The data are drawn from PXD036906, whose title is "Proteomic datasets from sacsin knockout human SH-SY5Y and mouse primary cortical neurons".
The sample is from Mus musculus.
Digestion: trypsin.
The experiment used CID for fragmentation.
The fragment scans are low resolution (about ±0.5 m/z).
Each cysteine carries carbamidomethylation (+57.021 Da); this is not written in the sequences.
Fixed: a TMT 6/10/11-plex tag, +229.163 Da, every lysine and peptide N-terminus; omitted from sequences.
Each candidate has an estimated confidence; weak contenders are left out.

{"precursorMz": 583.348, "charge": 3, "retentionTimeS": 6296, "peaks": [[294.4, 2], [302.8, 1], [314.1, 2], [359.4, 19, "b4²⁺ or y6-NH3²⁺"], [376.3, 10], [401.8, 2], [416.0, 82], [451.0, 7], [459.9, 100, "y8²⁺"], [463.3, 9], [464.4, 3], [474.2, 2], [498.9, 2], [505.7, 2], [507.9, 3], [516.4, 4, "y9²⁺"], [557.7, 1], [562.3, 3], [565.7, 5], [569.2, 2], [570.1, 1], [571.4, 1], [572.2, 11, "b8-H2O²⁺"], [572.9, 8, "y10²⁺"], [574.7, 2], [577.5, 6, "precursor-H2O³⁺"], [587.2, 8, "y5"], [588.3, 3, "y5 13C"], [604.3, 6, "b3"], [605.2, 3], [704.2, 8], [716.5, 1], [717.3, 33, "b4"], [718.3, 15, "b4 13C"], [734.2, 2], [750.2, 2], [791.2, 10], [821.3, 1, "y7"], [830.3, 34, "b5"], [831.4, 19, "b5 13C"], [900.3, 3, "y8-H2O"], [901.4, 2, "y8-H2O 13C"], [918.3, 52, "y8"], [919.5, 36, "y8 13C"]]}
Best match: VFQLLPSFPTLTR
Probability: 0.99
Elemental formula: C81[13C]4H135N18[15N]O20
Backbone bonds with an ion: 5 of 12
Protein match: Kinase suppressor of Ras 1 (Ksr1, Q61097)
Residues: 282-294
Organism: Mus musculus
Measured neutral mass: 1747.022 Da
Order taken from the database: V1-Q3, S7-F8, P9-R13